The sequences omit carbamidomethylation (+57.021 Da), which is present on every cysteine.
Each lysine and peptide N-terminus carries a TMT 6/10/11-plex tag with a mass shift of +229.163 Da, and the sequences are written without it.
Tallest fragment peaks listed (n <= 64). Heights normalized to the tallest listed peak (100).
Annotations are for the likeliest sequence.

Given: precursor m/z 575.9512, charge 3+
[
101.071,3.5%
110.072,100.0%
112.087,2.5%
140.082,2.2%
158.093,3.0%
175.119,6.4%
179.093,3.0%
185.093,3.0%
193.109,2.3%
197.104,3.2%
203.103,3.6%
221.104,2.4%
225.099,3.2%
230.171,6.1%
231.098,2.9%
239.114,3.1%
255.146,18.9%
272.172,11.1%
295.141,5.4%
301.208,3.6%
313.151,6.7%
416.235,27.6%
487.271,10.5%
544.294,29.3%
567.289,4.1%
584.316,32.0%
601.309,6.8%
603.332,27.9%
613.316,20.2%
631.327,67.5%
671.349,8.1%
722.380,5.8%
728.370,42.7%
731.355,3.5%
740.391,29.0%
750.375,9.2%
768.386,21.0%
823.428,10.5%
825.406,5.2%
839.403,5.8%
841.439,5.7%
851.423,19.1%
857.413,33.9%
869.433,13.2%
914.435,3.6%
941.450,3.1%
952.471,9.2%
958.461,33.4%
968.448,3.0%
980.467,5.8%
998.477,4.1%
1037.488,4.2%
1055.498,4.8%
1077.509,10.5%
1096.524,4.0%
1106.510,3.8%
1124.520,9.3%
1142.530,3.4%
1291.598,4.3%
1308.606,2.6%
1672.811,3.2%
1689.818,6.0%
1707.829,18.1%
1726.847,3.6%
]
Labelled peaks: 101.071: immonium Q | 110.072: immonium H | 112.087: immonium R-NH3 | 158.093: y1-NH3 | 175.119: y1 | 185.093: int. SP | 197.104: int. SH-CO | 203.103: int. TE-CO | 221.104: int. HT-H2O | 225.099: int. SH | 230.171: intact tag | 231.098: int. TE | 239.114: int. HT | 255.146: y2-NH3 | 272.172: y2 | 295.141: int. PSQ-H2O | 301.208: b1 | 313.151: int. PSQ | 416.235: b2 | 487.271: b3 | 544.294: b4 | 567.289: y5-NH3 | 584.316: y5 | 603.332: a5 | 613.316: b5-H2O | 631.327: b5 | 671.349: y6 | 728.370: y7 | 740.391: a6 | 750.375: b6-H2O | 768.386: b6 | 839.403: y8-H2O | 841.439: a7 | 851.423: b7-H2O | 857.413: y8 | 869.433: b7 | 958.461: y9 | 980.467: b8-H2O | 998.477: b8 | 1037.488: b9-H2O | 1055.498: b9 | 1077.509: y10-H2O | 1124.520: b10-H2O | 1142.530: b10 | 1308.606: b12-H2O
Putative IDs:
#1 ADAGSHTEGSPSQPR (firm)
Mods: only the fixed ones | Theoretical neutral mass: 1724.8281 Da | Error: +2.1 ppm | Bonds covered: 12 of 14 | From protein: Zinc finger protein castor homolog 1 (CASZ1, Q86V15) | Protein's organism: Homo sapiens | Measured neutral mass: 1724.832 Da

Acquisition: Sample from Homo sapiens. Sample details: material: esophageal biopsy; multiplexed: Barrett's esophagus, paired adjacent normal and non-Barrett's control biopsies. The peptides come from proteins digested with trypsin. Acquisition instrument: Q Exactive HF-X. Charge deconvolution was applied to those fragments whose charge was readable.